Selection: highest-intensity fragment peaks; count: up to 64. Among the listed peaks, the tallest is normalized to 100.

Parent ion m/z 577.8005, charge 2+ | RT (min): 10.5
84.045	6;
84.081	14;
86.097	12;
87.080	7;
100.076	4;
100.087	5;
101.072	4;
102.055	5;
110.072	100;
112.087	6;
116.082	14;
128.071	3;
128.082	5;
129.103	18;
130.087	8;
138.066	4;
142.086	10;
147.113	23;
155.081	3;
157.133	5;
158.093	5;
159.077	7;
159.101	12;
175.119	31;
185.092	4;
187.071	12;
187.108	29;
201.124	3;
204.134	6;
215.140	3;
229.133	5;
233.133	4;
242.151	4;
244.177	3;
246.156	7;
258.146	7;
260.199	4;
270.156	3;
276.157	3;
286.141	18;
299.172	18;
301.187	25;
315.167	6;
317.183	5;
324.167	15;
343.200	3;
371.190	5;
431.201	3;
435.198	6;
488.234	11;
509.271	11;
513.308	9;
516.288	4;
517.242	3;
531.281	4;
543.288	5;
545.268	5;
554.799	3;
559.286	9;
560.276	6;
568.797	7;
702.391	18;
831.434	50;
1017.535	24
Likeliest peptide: HK[Carboxymethyl]ETQNALR
Confidence: leaning
What each peak is:
immonium H 110.072
y7 831.434
y1 175.119
y8 1017.535
internal NAL 299.172
y6 702.391
b2 324.167
immonium L/I 86.097
y8(2+) 509.271
precursor-H2O(2+) 568.797
b3-H2O 435.198
immonium R-NH3 112.087
immonium E-H2O 84.045
y1-NH3 158.093
immonium E 102.055
immonium Q 101.072

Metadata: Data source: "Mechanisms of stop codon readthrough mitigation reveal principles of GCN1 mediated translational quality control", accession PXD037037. Organisms in this study: Caenorhabditis elegans and Homo sapiens. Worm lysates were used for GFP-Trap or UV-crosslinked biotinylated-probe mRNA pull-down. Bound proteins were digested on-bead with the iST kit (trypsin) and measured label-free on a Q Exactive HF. Proteolysis was carried out with trypsin. Fragmentation was carried out by HCD, with Q Exactive HF as the instrument.